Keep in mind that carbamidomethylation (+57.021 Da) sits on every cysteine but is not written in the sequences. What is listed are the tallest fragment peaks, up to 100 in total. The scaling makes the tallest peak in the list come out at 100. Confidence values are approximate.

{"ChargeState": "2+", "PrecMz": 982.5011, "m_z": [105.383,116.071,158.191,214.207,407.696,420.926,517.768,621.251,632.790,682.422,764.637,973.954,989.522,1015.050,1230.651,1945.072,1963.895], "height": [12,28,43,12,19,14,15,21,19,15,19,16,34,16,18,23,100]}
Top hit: EAYEQLLQTENLSAQVK
Reliability: 0.60
Close rivals: none in contention
Ions assigned:
| m/z | ion |
|---|---|
| 989.522 | y9 |
| 621.251 | b5 |
| 1230.651 | y11 |

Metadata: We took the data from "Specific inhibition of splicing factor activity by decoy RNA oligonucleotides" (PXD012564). Biological source: Homo sapiens. Digest: trypsin. For these measurements the instrument was Q Exactive. Peaks come from MaxQuant's processed lists, in which most multiply charged fragments are given as 1+.